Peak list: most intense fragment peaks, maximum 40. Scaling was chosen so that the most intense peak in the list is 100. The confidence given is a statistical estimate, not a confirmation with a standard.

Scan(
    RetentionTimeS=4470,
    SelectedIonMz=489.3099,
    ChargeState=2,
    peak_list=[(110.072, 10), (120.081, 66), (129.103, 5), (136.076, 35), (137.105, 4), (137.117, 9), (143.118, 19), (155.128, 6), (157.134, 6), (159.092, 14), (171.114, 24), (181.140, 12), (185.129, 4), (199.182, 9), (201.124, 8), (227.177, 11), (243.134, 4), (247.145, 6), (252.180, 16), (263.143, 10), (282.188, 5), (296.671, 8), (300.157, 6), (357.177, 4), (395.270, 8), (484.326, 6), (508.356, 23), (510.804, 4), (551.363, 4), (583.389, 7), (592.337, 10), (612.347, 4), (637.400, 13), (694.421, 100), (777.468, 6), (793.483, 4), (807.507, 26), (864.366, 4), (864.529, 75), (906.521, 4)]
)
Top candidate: IGIGELITR(+6.02)
Confidence in the match: near certain
Not ruled out: none found
Elemental formula: C37[13C]6H78N12O13; Calculated mass: 976.6013 Da; Precursor mass error: +4.1 ppm; Explained intensity: 56%; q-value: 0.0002; Protein's organism: Homo sapiens; Neutral mass: 976.605 Da; Order taken from the database: none
Fragment assignments: y1 +R(+6.02) at 181.14, y2 +T at 282.19, y3 +I at 395.27, y4 +L at 508.36, y5 +E at 637.40, y6 +G at 694.42, y7 +I at 807.51, y8 +G at 864.53, b2 +IG at 171.11, a2 at 143.12, internal LI-CO at 199.18, internal LI at 227.18, internal EL at 243.13, internal IGE at 300.16, internal GIGE at 357.18

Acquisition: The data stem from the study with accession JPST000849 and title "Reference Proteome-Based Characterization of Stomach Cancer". Sample origin: Homo sapiens. Sample conditions: strain: SNU-16; material: cells; health: stomach cancer; fraction: fraction 6. Digestion protease: trypsin. MS instrument: Q Exactive | fragmentation: HCD.